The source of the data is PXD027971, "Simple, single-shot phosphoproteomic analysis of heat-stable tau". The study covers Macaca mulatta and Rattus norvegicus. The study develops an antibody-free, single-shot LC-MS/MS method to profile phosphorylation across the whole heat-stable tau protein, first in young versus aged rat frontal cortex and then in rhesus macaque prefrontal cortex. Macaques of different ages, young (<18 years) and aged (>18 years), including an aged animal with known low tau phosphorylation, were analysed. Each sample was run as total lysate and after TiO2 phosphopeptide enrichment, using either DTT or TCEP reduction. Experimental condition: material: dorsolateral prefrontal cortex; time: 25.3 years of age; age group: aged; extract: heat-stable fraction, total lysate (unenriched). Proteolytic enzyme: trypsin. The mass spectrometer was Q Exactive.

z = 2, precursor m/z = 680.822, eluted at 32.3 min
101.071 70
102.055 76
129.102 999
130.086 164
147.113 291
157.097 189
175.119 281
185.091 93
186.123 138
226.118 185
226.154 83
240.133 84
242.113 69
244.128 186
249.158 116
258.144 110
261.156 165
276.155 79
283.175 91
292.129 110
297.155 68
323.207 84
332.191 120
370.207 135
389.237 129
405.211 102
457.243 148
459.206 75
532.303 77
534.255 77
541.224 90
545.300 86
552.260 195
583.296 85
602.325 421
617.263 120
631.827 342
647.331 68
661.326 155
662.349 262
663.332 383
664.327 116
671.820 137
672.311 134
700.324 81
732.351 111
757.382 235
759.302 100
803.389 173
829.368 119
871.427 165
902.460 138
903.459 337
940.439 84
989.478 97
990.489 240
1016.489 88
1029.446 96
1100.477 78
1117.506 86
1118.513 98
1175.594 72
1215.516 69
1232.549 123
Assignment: KDDAQAAEAEANK
Confidence in the match: 0.99
Modified residues: none | Elemental formula: C54H89N17O24 | Matched intensity: 36% | Measured neutral mass: 1359.629 Da | Residues whose order the peaks leave open: K1-D2, D3-Q5, A9-E10
Ion assignments: immonium Q at 101.071 | immonium E at 102.055 | y1-H2O+ at 129.102 | y1-NH3+ at 130.086 | y1+ at 147.113 | b2-H2O+ at 226.118 | b2+ at 244.128 | y2+ at 261.156 | y3+ at 332.191 | b5-NH3+ at 541.224 | prec-H2O++ at 671.820 | prec-NH3++ at 672.311 | b7+ at 700.324 | y7+ at 732.351 | y8+ at 803.389 | b8+ at 829.368 | b10+ at 1029.446 | b11+ at 1100.477 | y11+ at 1117.506 | y11+ isotope at 1118.513 | y12-NH3+ at 1215.516